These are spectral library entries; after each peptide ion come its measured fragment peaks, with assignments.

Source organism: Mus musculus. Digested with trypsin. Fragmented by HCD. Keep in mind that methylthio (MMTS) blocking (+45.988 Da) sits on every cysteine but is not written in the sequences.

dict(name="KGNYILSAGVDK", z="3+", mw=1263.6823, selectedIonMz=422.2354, peak_list=[(110.072, 6), (120.081, 5), (129.103, 23, "y1-H2O"), (130.087, 9, "y1-NH3"), (131.082, 12, "int SA-CO"), (136.076, 13, "imm. Y"), (147.113, 14, "y1"), (156.077, 8), (159.077, 9, "int SA"), (173.129, 6, "int LS-CO"), (201.123, 5, "int LS"), (208.011, 11), (208.024, 7), (216.098, 10, "int SAG"), (226.119, 5), (244.129, 7, "y2-H2O"), (262.140, 40, "y2"), (272.124, 5, "int GVD"), (274.663, 13), (287.172, 9), (300.167, 9, "b3"), (301.678, 8), (303.294, 7), (315.166, 5, "int SAGV"), (335.136, 9, "int GNY"), (361.210, 9, "y3"), (374.229, 8), (401.182, 7), (418.231, 37, "y4"), (435.237, 11, "a4"), (446.204, 30, "b4-NH3"), (463.231, 66, "b4"), (489.268, 26, "y5"), (531.295, 8), (548.320, 19), (559.287, 13, "b5-NH3"), (576.305, 100), (650.400, 6), (671.373, 8, "y7-H2O"), (689.385, 46)])
Confidence: secure

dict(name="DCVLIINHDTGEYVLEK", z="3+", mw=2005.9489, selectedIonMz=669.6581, peak_list=[(147.113, 20, "y1"), (159.092, 10), (185.165, 13, "int VL-CO"), (189.033, 20), (199.180, 20, "int LI-CO"), (213.160, 13, "int VL"), (227.175, 17, "int LI"), (237.036, 74, "a2"), (258.145, 15, "y2-H2O"), (265.031, 100, "b2"), (276.155, 19, "y2"), (284.124, 33), (360.028, 9), (361.026, 9), (364.099, 66, "b3"), (389.239, 26, "y3"), (477.183, 17, "b4"), (488.310, 7, "y4"), (595.788, 27, "y10^2"), (644.298, 12, "y11-NH3^2"), (651.375, 7, "y5"), (652.810, 42, "y11^2"), (700.838, 16, "y12-NH3^2"), (709.352, 50, "y12^2"), (757.385, 11, "y13-NH3^2"), (765.893, 75, "y13^2"), (813.928, 14, "y14-NH3^2"), (822.435, 73, "y14^2"), (837.435, 12, "y7"), (871.970, 28, "y15^2"), (938.483, 19, "y8"), (1029.464, 7), (1043.481, 7), (1053.509, 30, "y9"), (1142.550, 13), (1156.565, 11), (1190.569, 19, "y10"), (1255.633, 18), (1304.614, 20, "y11"), (1417.692, 8, "y12")])
Confidence: secure

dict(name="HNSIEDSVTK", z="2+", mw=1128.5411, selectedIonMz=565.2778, peak_list=[(84.081, 12, "imm. K-NH3"), (86.097, 9, "imm. L/I"), (110.072, 90, "imm. H"), (129.103, 21, "y1-H2O"), (130.086, 9, "y1-NH3"), (147.113, 20, "y1"), (173.129, 16), (175.119, 12), (207.088, 7), (208.100, 12), (230.150, 7, "y2-H2O"), (235.083, 7, "b2-NH3"), (248.161, 29, "y2"), (252.109, 37, "b2"), (303.290, 7), (310.140, 6), (381.213, 7), (434.262, 13, "y4"), (517.261, 42), (517.595, 24), (555.791, 100), (556.759, 14, "p-NH3^2"), (559.275, 7), (601.310, 6), (669.839, 6), (678.333, 6, "y6"), (696.295, 10, "b6"), (698.350, 9), (702.353, 24), (703.356, 33), (726.860, 28), (765.316, 7, "b7-H2O"), (775.388, 13), (783.327, 7, "b7"), (791.416, 6, "y7"), (864.388, 8, "b8-H2O"), (878.448, 26, "y8"), (882.397, 7, "b8"), (903.476, 13), (992.490, 28, "y9")])
Confidence: secure

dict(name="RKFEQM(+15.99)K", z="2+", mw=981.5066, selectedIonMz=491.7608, peak_list=[(147.113, 4, "y1"), (178.228, 3), (230.150, 4, "y2-CH4SO"), (285.203, 1, "b2"), (294.148, 3, "y2"), (372.710, 2), (377.704, 1), (378.195, 3), (386.708, 9), (395.714, 2), (420.994, 2), (421.993, 4), (427.713, 3), (442.243, 1), (446.249, 2), (450.756, 7), (451.250, 11), (452.496, 9), (452.745, 1), (455.221, 2), (459.761, 100, "p-CH4SO^2"), (461.221, 2), (463.761, 8), (474.243, 2), (482.755, 6, "p-H2O^2"), (483.249, 6, "p-NH3^2"), (533.320, 1, "a4"), (561.315, 6, "b4"), (661.379, 2, "a5"), (689.372, 8, "b5"), (744.412, 2), (772.410, 4, "b6-CH4SO"), (790.422, 5), (826.409, 1, "y6"), (836.408, 4, "b6"), (854.419, 3), (945.523, 1)])
Confidence: secure

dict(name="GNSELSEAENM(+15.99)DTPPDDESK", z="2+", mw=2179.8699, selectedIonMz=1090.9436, peak_list=[(147.113, 3, "y1"), (172.071, 3, "b2"), (178.220, 6), (178.229, 24), (217.081, 7, "int SE"), (234.144, 2, "y2"), (241.093, 4, "b3-H2O"), (259.103, 3, "b3"), (325.114, 2), (330.166, 3, "int SEL"), (345.177, 3, "y3-H2O"), (363.186, 3, "y3"), (370.136, 9, "b4-H2O"), (425.167, 8, "int PPDD"), (483.217, 2, "b5-H2O"), (554.210, 3, "int PPDDE"), (593.239, 2, "y5"), (625.805, 2), (641.234, 5), (659.251, 4), (671.404, 2), (690.294, 14, "y6"), (769.336, 16, "y7-H2O"), (787.346, 100, "y7"), (888.393, 15, "y8"), (1132.518, 3), (1153.549, 2), (1189.337, 2), (1200.494, 3, "y11-CH4SO"), (1250.598, 12), (1264.492, 3, "y11"), (1294.924, 3), (1330.546, 2, "b13-CH4SO"), (1375.522, 2, "y12-H2O"), (1393.541, 3, "y12"), (1423.555, 2), (1464.572, 3, "y13"), (1465.576, 3, "y13+i"), (1616.657, 4, "y15-CH4SO"), (1680.651, 8, "y15")])
Confidence: secure